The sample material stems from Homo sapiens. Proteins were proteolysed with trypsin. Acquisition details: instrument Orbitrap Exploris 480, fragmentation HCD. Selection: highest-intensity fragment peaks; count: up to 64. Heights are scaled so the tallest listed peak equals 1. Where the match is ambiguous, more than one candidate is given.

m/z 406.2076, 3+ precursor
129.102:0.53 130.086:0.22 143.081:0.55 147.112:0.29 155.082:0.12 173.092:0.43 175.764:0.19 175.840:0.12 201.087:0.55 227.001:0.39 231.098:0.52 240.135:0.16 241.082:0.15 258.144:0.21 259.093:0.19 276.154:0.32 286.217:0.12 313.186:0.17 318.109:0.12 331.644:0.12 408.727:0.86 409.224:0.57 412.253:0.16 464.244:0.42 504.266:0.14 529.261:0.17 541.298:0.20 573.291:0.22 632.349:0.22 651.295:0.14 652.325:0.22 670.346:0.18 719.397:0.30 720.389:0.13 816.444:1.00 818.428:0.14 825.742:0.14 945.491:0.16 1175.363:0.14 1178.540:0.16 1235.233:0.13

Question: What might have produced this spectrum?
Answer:
- AAEEPSKVEEK - confident

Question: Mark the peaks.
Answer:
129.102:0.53 [y1-18] 130.086:0.22 [y1-17] 143.081:0.55 [b2] 147.112:0.29 [y1] 155.082:0.12 [?] 173.092:0.43 [internal AE-28] 175.764:0.19 [?] 175.840:0.12 [?] 201.087:0.55 [internal AE] 227.001:0.39 [?] 231.098:0.52 [internal EE-28] 240.135:0.16 [?] 241.082:0.15 [internal EE-18] 258.144:0.21 [y2-18] 259.093:0.19 [internal EE] 276.154:0.32 [y2] 286.217:0.12 [?] 313.186:0.17 [internal PSK] 318.109:0.12 [?] 331.644:0.12 [?] 408.727:0.86 [y7^2] 409.224:0.57 [?] 412.253:0.16 [internal PSKV] 464.244:0.42 [y8-18^2] 504.266:0.14 [y4] 529.261:0.17 [y9-17^2] 541.298:0.20 [internal PSKVE] 573.291:0.22 [y10^2] 632.349:0.22 [y5] 651.295:0.14 [?] 652.325:0.22 [?] 670.346:0.18 [?] 719.397:0.30 [y6] 720.389:0.13 [?] 816.444:1.00 [y7] 818.428:0.14 [?] 825.742:0.14 [?] 945.491:0.16 [y8] 1175.363:0.14 [?] 1178.540:0.16 [?] 1235.233:0.13 [?]

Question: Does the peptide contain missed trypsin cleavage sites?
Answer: No cut occurred after K7, so the count is 1.

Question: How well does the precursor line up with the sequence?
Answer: Using the theoretical m/z of 406.2067, one obtains an error of +2.2 ppm.